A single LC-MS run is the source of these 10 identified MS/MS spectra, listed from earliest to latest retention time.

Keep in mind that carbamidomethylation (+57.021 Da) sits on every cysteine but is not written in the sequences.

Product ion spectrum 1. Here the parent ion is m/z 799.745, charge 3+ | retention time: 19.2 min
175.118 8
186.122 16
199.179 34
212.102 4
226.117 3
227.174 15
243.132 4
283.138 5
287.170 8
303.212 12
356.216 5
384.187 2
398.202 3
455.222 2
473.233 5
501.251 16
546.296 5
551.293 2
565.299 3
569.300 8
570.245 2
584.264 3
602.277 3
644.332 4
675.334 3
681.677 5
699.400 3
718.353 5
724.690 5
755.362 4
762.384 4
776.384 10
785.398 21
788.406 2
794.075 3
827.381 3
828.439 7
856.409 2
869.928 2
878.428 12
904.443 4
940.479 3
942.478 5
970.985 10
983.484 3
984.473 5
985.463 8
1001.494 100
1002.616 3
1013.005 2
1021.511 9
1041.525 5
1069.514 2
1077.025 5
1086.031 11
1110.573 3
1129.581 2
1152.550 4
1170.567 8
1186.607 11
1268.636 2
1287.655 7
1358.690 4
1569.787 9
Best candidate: LIETGKGEPNATGKPQTENEKR - 99%
Modified residues: none
Matched peaks: 1001.494 = y8 | 199.179 = a2 | 785.398 = y14²⁺ | 501.251 = y8²⁺ | 186.122 = internal GK | 227.174 = b2 | 303.212 = y2 | 878.428 = y16²⁺ | 1186.607 = y10 | 1086.031 = y20²⁺ | 776.384 = y6 | 970.985 = y18²⁺ | 1021.511 = y19²⁺ | 1569.787 = y14 | 175.118 = y1 | 569.300 = internal PNATGK | 287.170 = internal TGK | 1287.655 = y11 | 828.439 = b8 | 1077.025 = y20-H2O²⁺ | 546.296 = y4 | 283.138 = internal PNA | 356.216 = b3 | 984.473 = y8-NH3 | 942.478 = y17²⁺ | 904.443 = y7 | 644.332 = y11²⁺ | 212.102 = internal PN | 243.132 = internal IE | 1358.690 = y12 | 983.484 = b19²⁺ | 226.117 = internal PQ | 794.075 = prec-NH3³⁺ | 699.400 = b7 | 675.334 = y5 | 1110.573 = b11 | 565.299 = y9²⁺ | 1129.581 = y9 | 1013.005 = y19-NH3²⁺ | 570.245 = internal PQTEN | 384.187 = internal PNAT | 1268.636 = b13

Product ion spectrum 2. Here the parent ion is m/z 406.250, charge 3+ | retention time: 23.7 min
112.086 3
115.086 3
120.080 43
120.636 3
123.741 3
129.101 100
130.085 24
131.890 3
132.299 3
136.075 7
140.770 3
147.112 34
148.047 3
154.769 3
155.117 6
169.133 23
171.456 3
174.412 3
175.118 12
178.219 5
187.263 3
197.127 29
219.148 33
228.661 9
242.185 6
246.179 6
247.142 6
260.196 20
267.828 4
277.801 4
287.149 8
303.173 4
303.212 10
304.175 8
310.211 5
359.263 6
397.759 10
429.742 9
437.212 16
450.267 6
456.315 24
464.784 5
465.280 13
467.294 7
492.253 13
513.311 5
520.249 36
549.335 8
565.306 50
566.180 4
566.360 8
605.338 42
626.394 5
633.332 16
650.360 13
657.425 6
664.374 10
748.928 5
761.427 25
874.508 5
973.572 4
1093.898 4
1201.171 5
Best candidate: FRESIKPVLK - 99%
Modified residues: none
Matched peaks: 129.101 = y1-H2O | 120.080 = imm. F | 605.338 = a5 | 520.249 = b4 | 147.112 = y1 | 761.427 = b6 | 130.085 = y1-NH3 | 456.315 = y4 | 260.196 = y2 | 633.332 = b5 | 492.253 = a4 | 228.661 = y4²⁺ | 429.742 = b7²⁺ | 287.149 = b2-NH3 | 304.175 = b2 | 359.263 = y3 | 242.185 = y2-H2O | 310.211 = internal PVL | 112.086 = imm. R-NH3

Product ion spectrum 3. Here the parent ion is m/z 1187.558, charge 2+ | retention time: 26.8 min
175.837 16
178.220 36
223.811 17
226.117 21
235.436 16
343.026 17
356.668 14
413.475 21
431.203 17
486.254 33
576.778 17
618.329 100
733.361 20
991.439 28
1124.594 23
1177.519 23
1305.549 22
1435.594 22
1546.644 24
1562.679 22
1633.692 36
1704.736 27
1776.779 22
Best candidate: IEKDLAAAQEQWEEDSKNNR - 90%
Modified residues: none
Matched peaks: 618.329 = y5 | 486.254 = b4 | 991.439 = y8 | 1704.736 = y14 | 1177.519 = y9 | 1562.679 = y12 | 733.361 = y6

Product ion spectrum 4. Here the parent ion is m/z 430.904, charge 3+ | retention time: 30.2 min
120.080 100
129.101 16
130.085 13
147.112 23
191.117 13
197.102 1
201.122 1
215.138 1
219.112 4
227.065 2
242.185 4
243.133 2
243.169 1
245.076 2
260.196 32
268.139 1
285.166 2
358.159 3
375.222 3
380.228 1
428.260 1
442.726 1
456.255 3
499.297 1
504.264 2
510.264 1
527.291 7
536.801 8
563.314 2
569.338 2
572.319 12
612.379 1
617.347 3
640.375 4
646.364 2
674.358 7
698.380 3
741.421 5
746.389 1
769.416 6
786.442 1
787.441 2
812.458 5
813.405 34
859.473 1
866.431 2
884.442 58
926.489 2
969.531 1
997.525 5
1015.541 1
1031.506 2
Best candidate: FAGRLEIEDLK - 99%
Modified residues: none
Matched peaks: 120.080 = imm. F | 260.196 = y2 | 147.112 = y1 | 129.101 = y1-H2O | 191.117 = a2 | 130.085 = y1-NH3 | 572.319 = y10²⁺ | 536.801 = y9²⁺ | 674.358 = b6 | 242.185 = y2-H2O | 219.112 = b2 | 375.222 = y3 | 456.255 = internal GRLE | 358.159 = internal IED | 617.347 = y5 | 285.166 = internal AGR | 504.264 = y4 | 243.133 = internal LE | 1031.506 = b9 | 787.441 = b7 | 245.076 = internal ED | 563.314 = y10-H2O²⁺ | 646.364 = a6 | 227.065 = internal ED-H2O | 859.473 = y7 | 746.389 = y6 | 243.169 = y2-NH3 | 215.138 = internal LE-CO

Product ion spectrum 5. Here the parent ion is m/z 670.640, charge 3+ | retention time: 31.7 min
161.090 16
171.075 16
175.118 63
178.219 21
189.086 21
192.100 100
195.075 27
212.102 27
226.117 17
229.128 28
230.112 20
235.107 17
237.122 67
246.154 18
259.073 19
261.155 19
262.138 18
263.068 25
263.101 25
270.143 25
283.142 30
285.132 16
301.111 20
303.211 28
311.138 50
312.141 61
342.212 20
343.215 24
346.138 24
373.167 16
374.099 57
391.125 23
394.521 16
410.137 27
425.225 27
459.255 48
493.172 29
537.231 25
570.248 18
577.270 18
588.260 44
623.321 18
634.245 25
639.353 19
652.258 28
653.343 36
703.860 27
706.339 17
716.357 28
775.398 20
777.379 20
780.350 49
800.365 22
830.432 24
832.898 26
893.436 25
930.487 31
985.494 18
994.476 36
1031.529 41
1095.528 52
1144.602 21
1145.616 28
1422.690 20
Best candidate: YTQM[+15.9949]DFLTTIKDM[+15.9949]QDK - 90%
Modified residues: oxidation on M4 and oxidation on M13
Matched peaks: 237.122 = a2 | 1095.528 = y9 | 780.350 = y6 | 588.260 = y5-CH4SO | 1031.529 = y9-CH4SO | 994.476 = y8 | 930.487 = y8-CH4SO | 652.258 = y5 | 716.357 = y6-CH4SO | 537.231 = y4 | 893.436 = y7 | 634.245 = y5-H2O | 800.365 = y13-H2O²⁺ | 262.138 = y2 | 373.167 = y3-NH3

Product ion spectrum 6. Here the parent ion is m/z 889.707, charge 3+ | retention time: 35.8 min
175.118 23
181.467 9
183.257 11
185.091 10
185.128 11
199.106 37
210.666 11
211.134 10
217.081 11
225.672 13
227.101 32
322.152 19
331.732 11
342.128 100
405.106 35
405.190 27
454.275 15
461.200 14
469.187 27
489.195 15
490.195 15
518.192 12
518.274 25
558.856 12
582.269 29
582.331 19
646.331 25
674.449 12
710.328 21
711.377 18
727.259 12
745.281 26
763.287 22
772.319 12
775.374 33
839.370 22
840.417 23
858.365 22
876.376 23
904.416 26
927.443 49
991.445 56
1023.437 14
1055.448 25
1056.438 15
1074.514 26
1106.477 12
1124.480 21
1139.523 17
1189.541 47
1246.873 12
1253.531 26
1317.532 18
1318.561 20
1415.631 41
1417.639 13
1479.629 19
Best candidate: ETKCEDIFTPEDFSEEQLM[+15.9949]M[+15.9949]R - 99%
Modified residues: oxidation on M19 and oxidation on M20
Matched peaks: 342.128 = internal PED | 991.445 = y8-CH4SO | 405.106 = internal CED | 775.374 = y6-CH4SO | 582.269 = y4 | 469.187 = y3 | 405.190 = y3-CH4SO | 1253.531 = y10-CH4SO | 745.281 = b6-H2O | 904.416 = y7-CH4SO | 1055.448 = y8 | 646.331 = y5-CH4SO | 518.274 = y4-CH4SO | 175.118 = y1 | 876.376 = b7 | 839.370 = y6 | 858.365 = b7-H2O | 763.287 = b6 | 710.328 = y5 | 1124.480 = b9 | 1479.629 = y12-CH4SO | 322.152 = y2 | 1317.532 = y10 | 489.195 = internal PEDF | 1023.437 = b8 | 772.319 = y12²⁺ | 1106.477 = b9-H2O | 518.192 = internal CEDI

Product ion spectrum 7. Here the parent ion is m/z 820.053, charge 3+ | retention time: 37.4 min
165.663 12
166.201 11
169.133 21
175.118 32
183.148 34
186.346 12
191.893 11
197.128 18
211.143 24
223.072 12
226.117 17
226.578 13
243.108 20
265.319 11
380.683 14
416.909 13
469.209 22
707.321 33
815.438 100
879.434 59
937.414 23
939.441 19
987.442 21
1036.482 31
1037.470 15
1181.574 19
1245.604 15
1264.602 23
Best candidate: GDFHHITEVINQGMPVVM[+15.9949]FDR - 90%
Modified residues: oxidation on M18
Matched peaks: 815.438 = y7-CH4SO | 879.434 = y7 | 707.321 = b6 | 175.118 = y1 | 1036.482 = b9 | 937.414 = b8 | 469.209 = b8²⁺ | 1245.604 = b11-H2O

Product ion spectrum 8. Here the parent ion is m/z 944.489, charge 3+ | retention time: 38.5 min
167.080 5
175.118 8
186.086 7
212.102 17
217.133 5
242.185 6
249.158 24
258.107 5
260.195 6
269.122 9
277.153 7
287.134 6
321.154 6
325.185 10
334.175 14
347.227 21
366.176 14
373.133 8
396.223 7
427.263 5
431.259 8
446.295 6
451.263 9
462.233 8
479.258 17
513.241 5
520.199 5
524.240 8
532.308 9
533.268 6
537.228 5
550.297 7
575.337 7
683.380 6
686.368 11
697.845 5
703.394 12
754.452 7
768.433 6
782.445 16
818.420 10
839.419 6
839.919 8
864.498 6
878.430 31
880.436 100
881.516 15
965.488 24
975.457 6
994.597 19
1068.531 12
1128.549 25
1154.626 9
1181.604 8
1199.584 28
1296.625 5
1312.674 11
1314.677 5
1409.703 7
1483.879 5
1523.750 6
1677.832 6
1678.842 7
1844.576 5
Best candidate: IKGQAQGVVICPGPNLAYFDQEVSLK - 99%
Modified residues: only the fixed ones
Matched peaks: 1199.584 = y10 | 1128.549 = y9 | 965.488 = y8 | 347.227 = y3 | 994.597 = b10 | 479.258 = internal PGPNL | 782.445 = b8 | 881.516 = b9 | 366.176 = internal PGPN | 703.394 = y6 | 686.368 = y6-NH3 | 1312.674 = y11 | 325.185 = internal PNL | 818.420 = y7 | 1154.626 = b11 | 269.122 = internal GPN | 839.919 = y15²⁺+i | 462.233 = internal NLAY | 373.133 = internal DQE | 550.297 = internal PGPNLA | 575.337 = y5 | 754.452 = a8 | 1678.842 = y15+i | 396.223 = internal PNLA | 839.419 = y15²⁺ | 446.295 = y4 | 242.185 = b2 | 683.380 = b7 | 1523.750 = y13 | 260.195 = y2 | 1677.832 = y15 | 520.199 = internal FDQE | 427.263 = b4

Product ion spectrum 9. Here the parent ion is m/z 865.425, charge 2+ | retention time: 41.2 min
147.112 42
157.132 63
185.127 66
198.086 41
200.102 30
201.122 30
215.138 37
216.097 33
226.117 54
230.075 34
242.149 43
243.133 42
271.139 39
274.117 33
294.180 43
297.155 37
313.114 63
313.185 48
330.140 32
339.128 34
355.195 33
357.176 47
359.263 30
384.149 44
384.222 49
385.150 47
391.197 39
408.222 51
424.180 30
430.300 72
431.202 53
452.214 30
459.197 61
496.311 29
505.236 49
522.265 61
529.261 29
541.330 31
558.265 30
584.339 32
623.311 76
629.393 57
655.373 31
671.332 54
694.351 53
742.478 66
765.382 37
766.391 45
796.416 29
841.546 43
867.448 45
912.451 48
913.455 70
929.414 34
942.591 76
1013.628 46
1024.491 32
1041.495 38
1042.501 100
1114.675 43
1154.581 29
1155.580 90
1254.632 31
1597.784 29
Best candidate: GGFGSAVLEFAATNNFK - 99%
Modified residues: none
Matched peaks: 623.311 = y5 | 459.197 = b6-H2O | 522.265 = y4 | 694.351 = y6 | 408.222 = y3 | 505.236 = y4-NH3 | 912.451 = y8 | 294.180 = y2 | 147.112 = y1 | 198.086 = internal GSA-H2O | 391.197 = y3-NH3 | 1041.495 = y9 | 765.382 = y7 | 216.097 = internal GSA | 330.140 = internal TNN | 558.265 = b7-H2O | 1597.784 = y15-H2O | 1154.581 = y10

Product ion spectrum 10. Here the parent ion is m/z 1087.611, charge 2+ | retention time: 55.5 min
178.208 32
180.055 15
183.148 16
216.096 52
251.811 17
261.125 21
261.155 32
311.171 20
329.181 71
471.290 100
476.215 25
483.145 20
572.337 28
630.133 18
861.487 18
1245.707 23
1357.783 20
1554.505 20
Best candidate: TNLM[+15.9949]ILGGIIATVAAFTPINK - 90%
Modified residues: oxidation on M4
Matched peaks: 471.290 = y4 | 329.181 = b3 | 216.096 = b2 | 261.155 = y2 | 572.337 = y5 | 476.215 = b4 | 1245.707 = y12 | 261.125 = internal LM[+15.9949] | 311.171 = b3-H2O | 861.487 = y8

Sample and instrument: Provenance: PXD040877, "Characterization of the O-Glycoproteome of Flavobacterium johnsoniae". In terms of species, the sample is from Flavobacterium johnsoniae UW101. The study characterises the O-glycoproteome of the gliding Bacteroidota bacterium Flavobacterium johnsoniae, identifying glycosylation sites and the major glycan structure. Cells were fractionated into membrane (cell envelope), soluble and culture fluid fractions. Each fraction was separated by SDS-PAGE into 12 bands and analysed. Cells fractionated into membrane, soluble and culture fluid; SDS-PAGE, 12 gel bands excised, in-gel trypsin digestion; label-free LC-MS/MS on Orbitrap Fusion Lumos. Recorded for this sample: strain: UW101; material: soluble fraction; extract: SDS-PAGE gel bands, trypsin digest. Digestion: trypsin. Analysis was carried out on Orbitrap Fusion Lumos.